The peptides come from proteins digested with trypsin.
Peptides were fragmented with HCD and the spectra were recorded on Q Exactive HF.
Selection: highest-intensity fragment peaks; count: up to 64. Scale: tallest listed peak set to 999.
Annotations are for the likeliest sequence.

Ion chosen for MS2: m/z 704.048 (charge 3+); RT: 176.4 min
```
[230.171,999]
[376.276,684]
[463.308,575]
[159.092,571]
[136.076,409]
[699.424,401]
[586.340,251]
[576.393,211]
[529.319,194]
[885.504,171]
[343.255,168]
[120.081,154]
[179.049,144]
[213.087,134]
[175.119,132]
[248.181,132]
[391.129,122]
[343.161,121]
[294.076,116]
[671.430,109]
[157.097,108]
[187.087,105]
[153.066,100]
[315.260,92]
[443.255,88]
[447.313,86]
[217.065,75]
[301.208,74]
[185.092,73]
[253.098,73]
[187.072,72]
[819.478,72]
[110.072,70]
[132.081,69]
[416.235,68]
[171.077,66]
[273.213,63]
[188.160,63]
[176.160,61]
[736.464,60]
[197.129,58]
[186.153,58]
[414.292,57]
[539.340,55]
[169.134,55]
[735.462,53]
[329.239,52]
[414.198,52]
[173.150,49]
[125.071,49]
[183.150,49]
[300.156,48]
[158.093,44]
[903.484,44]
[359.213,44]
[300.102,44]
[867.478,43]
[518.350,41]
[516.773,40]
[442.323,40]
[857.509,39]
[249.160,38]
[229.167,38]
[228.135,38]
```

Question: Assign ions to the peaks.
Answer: 159.09 -> imm W | 187.07 -> internal-AD | 230.17 -> tag ion | 300.16 -> internal-GEI | 315.26 -> a1 | 343.26 -> b1 | 376.28 -> y1 | 414.29 -> b2 | 463.31 -> y2 | 529.32 -> b3 | 576.39 -> y3 | 586.34 -> b4 | 671.43 -> a5 | 699.42 -> b5 | 819.48 -> y6 | 857.51 -> a6 | 885.50 -> b6

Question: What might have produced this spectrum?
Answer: [TMT6plex]-LADGLWM[Oxidation]STAGGEISK[TMT6plex]
Confidence: 99%